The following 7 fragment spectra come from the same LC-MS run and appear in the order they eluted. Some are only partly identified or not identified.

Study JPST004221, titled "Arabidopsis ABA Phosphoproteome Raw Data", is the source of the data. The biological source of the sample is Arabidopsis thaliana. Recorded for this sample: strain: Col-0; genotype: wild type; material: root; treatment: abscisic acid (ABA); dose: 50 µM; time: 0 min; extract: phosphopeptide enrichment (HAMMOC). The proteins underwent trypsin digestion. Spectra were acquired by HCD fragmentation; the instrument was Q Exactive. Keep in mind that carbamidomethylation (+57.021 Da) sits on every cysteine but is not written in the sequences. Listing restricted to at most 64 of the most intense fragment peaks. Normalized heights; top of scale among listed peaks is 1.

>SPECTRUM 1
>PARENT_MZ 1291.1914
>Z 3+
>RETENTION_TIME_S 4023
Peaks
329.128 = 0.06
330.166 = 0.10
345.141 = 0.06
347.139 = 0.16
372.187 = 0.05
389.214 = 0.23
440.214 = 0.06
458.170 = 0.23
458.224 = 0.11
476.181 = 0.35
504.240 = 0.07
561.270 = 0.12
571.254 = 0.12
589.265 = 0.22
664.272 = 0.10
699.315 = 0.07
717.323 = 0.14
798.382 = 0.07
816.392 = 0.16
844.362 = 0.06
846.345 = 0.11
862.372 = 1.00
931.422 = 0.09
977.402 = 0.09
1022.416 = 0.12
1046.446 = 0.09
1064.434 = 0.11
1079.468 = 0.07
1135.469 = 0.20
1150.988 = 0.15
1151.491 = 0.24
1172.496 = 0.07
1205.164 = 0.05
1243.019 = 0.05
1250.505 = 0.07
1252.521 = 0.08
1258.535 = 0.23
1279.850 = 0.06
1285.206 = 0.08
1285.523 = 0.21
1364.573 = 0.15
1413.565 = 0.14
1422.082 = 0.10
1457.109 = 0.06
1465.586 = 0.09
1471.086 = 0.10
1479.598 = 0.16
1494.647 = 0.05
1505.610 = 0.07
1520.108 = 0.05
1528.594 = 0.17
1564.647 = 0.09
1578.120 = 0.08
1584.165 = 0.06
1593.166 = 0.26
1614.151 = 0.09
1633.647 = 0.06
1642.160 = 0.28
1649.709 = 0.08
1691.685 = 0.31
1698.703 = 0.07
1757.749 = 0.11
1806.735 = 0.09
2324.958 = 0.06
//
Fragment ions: b3-18 (329.128); internal-SEI (330.166); internal-QSE (345.141); b3 (347.139); y4-17 (372.187); y4 (389.214); b4-18 (458.170); internal-QSEI (458.224); b4 (476.181); y5 (504.240); a5 (561.270); b5-18 (571.254); b5 (589.265); y6 (664.272); b7-18 (699.315); b7 (717.323); b8-18 (798.382); b8 (816.392); y8-18 (844.362); y16(2+) (846.345); y8 (862.372); b9 (931.422); y9 (977.402); y19(2+) (1022.416); b10 (1046.446); y10 (1064.434); y11 (1135.469); y22(2+) (1150.988); y22(2+) M+1 (1151.491); b12-18 (1172.496); y24-98(2+) (1243.019); y12 (1250.505); prec-98(3+) (1258.535); prec-17(3+) (1285.523); y27-98(2+) (1364.573); y27(2+) (1413.565); y28-98(2+) (1422.082); y14 (1465.586); y28(2+) (1471.086); y29-98(2+) (1479.598); b29(2+) (1505.610); y29(2+) (1528.594); y31-98(2+) (1564.647); y30(2+) (1578.120); y32-98(2+) (1593.166); y32-17(2+) (1633.647); y32(2+) (1642.160); y33-98(2+) (1649.709); y16 (1691.685); y33(2+) (1698.703); y35-98(2+) (1757.749); y35(2+) (1806.735)
Leading candidate: MQSEIGAVDDGSVS[Phospho]DGSINTHPESQDASDPTCDQGGK
Confidence in the match: 0.80
Alternatives: MQSEIGAVDDGS[Phospho]VSDGSINTHPESQDASDPTCDQGGK 0.10
The fragments leave the site open.

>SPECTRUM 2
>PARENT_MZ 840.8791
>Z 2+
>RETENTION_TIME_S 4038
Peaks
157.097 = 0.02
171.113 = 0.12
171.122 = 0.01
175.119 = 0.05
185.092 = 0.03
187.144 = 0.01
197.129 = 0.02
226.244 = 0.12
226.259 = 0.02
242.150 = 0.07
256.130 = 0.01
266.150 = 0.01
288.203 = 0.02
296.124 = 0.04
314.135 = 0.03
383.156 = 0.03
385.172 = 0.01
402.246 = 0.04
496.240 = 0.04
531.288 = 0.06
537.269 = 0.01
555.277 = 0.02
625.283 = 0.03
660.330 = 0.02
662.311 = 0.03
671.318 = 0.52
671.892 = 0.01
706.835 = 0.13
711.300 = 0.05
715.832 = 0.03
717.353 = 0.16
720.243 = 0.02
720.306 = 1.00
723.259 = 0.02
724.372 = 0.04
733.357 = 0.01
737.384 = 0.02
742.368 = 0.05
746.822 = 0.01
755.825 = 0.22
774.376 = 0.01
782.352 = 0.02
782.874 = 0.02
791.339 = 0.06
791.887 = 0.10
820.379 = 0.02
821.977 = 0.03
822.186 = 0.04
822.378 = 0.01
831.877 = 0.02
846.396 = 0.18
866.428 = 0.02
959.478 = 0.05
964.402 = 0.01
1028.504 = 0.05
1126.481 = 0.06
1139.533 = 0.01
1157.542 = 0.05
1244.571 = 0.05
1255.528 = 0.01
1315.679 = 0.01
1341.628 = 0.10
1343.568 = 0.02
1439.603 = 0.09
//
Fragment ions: internal-PS-28 (157.097); b2 (171.113); y1 (175.119); internal-PS (185.092); b3 (242.150); internal-APS (256.130); y2 (288.203); internal-PSE-18 (296.124); internal-PSE (314.135); internal-APSE (385.172); y3 (402.246); y4 (531.288); b6-18 (537.269); b6 (555.277); y5 (660.330); y12-98(2+) (671.318); y13-98(2+) (706.835); y12-18(2+) (711.300); y6 (717.353); y12(2+) (720.306); internal-PSES[Phospho]IE (723.259); b8-98 (737.384); y13-18(2+) (746.822); y13(2+) (755.825); prec-98(2+) (791.887); prec-18(2+) (831.877); y7 (846.396); b9-98 (866.428); y8 (959.478); b9 (964.402); y9-98 (1028.504); y9 (1126.481); y10-98 (1157.542); y11-98 (1244.571); y10 (1255.528); y12-98 (1341.628); y12 (1439.603)
Leading candidate: GLAPSES[Phospho]IEGEENLR
Confidence in the match: 0.99
Molecular formula: C66H110N19O30P | Calculated monoisotopic mass: 1679.7404 Da | Explained intensity: 83% | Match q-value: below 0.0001 | Residues the ladder does not order: G1-L2, P4-S5

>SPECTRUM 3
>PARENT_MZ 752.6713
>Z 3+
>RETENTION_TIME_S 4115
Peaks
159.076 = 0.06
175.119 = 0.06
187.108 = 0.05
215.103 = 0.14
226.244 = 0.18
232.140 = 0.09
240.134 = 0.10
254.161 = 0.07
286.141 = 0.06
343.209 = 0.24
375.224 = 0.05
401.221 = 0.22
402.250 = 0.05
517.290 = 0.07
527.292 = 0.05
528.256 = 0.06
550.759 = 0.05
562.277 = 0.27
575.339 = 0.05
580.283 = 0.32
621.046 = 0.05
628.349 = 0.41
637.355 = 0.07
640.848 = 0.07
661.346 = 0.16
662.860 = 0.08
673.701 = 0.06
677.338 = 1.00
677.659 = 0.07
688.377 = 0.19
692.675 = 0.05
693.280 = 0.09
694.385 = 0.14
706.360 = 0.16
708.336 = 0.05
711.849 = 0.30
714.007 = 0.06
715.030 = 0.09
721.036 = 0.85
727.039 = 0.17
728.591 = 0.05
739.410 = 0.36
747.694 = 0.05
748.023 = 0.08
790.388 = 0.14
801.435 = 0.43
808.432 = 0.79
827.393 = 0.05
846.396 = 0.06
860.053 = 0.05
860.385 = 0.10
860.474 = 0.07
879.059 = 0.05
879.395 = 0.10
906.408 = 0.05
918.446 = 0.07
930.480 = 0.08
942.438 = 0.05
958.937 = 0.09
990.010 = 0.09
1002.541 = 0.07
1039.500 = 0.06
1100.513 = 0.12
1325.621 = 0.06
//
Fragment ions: b2 (159.076); b3-18 (240.134); y3 (375.224); y7(2+) (401.221); y5 (575.339); y7 (801.435); y8 (930.480)
Leading candidate: ASVNSQDLTS[Phospho]DQEPESIVEK
Confidence in the match: 0.40
Alternatives: ASVNSQDLT[Phospho]SDQEPESIVEK 0.25; ASVNS[Phospho]QDLTSDQEPESIVEK 0.20; something unlisted 0.15
The fragments leave the site open.

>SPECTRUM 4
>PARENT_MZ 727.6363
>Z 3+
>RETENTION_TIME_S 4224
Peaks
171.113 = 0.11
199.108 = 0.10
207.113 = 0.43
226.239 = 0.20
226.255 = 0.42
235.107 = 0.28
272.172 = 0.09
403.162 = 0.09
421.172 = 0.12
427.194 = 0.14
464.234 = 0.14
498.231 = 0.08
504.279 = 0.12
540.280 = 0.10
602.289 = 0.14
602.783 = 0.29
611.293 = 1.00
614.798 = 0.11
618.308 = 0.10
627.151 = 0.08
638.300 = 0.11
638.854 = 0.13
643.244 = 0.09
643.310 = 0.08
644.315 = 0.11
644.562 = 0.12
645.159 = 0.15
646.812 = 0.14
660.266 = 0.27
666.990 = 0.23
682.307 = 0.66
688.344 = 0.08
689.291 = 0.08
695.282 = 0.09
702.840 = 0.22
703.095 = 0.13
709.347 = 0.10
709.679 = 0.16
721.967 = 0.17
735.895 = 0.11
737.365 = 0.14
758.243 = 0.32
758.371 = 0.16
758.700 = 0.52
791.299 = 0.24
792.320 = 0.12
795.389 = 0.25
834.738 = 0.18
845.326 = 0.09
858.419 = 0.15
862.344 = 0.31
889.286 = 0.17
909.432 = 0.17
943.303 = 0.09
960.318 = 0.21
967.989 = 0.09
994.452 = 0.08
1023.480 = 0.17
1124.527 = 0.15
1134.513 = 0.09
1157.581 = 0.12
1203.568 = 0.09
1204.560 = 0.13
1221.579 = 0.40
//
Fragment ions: internal-PT-28 (171.113); internal-PT (199.108); internal-PTNN (427.194); y4 (464.234); internal-PTNNL (540.280); y11-18(2+) (602.289); y11-17(2+) (602.783); y11(2+) (611.293); y6-64 (618.308); b5-18 (627.151); y12-17(2+) (638.300); b5 (645.159); y12(2+) (646.812); b6-98 (660.266); y6 (682.307); prec-17(3+) (721.967); b6 (758.243); b7-98 (791.299); y7 (795.389); b8-98 (862.344); b7 (889.286); y8 (909.432); b8-17 (943.303); b8 (960.318); y9 (1023.480); y10 (1124.527); y11-64 (1157.581); y11-18 (1203.568); y11-17 (1204.560); y11 (1221.579)
Leading candidate: M[Oxidation]S[Phospho]NSELMAPTNNLAM[Oxidation]STEK
Confidence in the match: 0.75
Alternatives: M[Oxidation]SNS[Phospho]ELMAPTNNLAM[Oxidation]STEK 0.25
The fragments leave the site open.

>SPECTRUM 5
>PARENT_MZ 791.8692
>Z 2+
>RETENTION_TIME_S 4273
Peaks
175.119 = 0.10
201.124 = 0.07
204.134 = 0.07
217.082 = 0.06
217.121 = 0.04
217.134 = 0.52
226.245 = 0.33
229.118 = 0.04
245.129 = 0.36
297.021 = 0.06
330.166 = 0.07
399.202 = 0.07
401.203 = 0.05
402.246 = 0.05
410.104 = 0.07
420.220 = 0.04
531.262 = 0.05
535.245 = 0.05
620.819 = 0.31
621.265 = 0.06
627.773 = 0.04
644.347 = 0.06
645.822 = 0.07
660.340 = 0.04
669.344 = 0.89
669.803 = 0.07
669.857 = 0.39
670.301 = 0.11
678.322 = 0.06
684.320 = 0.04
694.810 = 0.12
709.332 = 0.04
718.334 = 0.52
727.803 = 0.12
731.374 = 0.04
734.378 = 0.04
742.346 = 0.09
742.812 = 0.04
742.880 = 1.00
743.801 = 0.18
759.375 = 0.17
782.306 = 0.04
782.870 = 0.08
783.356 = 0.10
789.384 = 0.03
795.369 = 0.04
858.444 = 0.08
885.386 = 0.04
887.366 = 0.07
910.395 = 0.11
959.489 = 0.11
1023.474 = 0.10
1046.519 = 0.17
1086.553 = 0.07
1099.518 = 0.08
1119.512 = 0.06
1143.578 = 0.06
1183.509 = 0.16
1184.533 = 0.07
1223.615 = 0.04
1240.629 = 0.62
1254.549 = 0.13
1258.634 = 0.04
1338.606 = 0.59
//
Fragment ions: y1 (175.119); internal-SL (201.124); a2 (217.134); b2 (245.129); b4 (399.202); y3 (402.246); y13-98(2+) (620.819); y14-98(2+) (669.344); y13(2+) (669.803); y13(2+) M+1 (670.301); y14-18(2+) (709.332); y14(2+) (718.334); prec-98(2+) (742.880); prec-17(2+) (783.356); y8-98 (789.384); y8 (887.366); y11-98 (1086.553); y12-98 (1143.578); y11 (1184.533); y13-98 (1240.629); y13 (1338.606)
Leading candidate: FPPGPSLS[Phospho]SSGSLNR
Confidence in the match: 0.60
Alternatives: FPPGPSLSS[Phospho]SGSLNR 0.20; FPPGPSLSSS[Phospho]GSLNR 0.10; FPPGPSLSSSGS[Phospho]LNR 0.10
The fragments leave the site open.

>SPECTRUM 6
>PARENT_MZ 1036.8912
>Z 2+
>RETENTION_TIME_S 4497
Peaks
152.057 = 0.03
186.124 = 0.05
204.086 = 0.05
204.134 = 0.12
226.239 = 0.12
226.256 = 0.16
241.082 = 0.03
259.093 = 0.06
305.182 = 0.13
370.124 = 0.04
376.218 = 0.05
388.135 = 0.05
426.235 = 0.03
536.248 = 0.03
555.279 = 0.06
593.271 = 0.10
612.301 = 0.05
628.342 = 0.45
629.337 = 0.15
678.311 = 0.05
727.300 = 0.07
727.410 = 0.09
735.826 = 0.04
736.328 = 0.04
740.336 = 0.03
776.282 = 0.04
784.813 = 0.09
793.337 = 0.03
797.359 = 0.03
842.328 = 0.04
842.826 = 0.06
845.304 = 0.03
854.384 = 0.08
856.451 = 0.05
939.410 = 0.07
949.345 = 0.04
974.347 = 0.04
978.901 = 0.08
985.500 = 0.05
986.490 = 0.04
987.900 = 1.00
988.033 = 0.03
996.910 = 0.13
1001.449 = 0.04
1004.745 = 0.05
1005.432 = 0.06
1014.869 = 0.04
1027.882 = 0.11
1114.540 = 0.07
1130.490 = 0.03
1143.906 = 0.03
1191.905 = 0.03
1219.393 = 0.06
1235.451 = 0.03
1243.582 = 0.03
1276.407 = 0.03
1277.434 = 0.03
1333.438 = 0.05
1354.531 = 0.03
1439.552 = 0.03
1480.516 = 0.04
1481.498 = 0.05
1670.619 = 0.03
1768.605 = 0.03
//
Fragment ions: y2-18 (186.124); y2 (204.134); y3 (305.182); y4 (376.218); y5 (536.248); y6 (593.271); y13-98(2+) (678.311); y13(2+) (727.300); y14-98(2+) (735.826); y14-98(2+) M+1 (736.328); y7 (740.336); b6 (776.282); y14(2+) (784.813); y15-98(2+) (793.337); y8 (797.359); y15(2+) (842.328); y15(2+) M+1 (842.826); b7-98 (845.304); y9 (854.384); b8-98 (974.347); prec-98(2+) (987.900); y10 (1001.449); prec-18(2+) (1027.882); y11 (1130.490); b9 (1219.393); b11-98 (1235.451); b10 (1276.407); b11 (1333.438); b13-98 (1439.552); b12 (1480.516); b15-98 (1670.619); b15 (1768.605)
Leading candidate: [Gln->pyro-Glu]-QYDDDRS[Phospho]EFGGFGCATGK
Confidence in the match: 0.99
Molecular formula: C84H118N23O35PS | Calculated monoisotopic mass: 2071.7619 Da | Explained intensity: 54% | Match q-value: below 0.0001 | Residues the ladder does not order: Q1-D3, G17-K18

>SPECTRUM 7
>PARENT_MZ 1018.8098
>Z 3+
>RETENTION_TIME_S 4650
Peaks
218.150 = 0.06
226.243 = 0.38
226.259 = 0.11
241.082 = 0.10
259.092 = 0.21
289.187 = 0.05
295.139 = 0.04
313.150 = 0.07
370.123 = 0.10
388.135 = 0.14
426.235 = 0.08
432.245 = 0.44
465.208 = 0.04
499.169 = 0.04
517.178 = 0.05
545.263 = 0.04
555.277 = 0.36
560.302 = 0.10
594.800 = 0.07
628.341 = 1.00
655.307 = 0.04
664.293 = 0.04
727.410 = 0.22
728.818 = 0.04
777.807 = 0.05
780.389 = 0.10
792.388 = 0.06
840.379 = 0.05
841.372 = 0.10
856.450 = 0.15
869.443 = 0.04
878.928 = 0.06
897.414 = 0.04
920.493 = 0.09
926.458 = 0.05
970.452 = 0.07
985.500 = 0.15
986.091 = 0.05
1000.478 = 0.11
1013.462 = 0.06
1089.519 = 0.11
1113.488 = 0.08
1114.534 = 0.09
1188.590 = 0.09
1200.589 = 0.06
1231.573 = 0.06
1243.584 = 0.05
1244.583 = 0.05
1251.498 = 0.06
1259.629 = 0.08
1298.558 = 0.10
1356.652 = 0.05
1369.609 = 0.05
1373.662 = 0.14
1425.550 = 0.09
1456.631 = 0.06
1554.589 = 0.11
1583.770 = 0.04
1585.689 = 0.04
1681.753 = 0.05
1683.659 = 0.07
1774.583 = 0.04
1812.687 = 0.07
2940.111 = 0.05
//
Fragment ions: internal-PSQ-18 (295.139); internal-PSQ (313.150); y4 (432.245); y6 (560.302); b6 (655.307); y17-98(2+) (792.388); y8 (840.379); y17(2+) (841.372); b8 (869.443); y9 (897.414); b9 (926.458); b10 (1089.519); y11 (1113.488); b11 (1188.590); y13-98 (1200.589); b12 (1259.629); y13 (1298.558); b13-17 (1356.652); y14 (1369.609); b13 (1373.662); y17-98 (1583.770); y17 (1681.753)
Leading candidate: TPEQQATLGYVANPSQAGQSEGS[Phospho]LGAPSTK
Confidence in the match: 0.85
Alternatives: something unlisted 0.15
Molecular formula: C125H201N36O51P | Calculated monoisotopic mass: 3053.3979 Da | Explained intensity: 28% | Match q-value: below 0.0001 | Residues the ladder does not order: T1-A6, T7-L8, P14-Q16, G18-Q19, S20-E21, S23-L24, G25-A26, P27-K30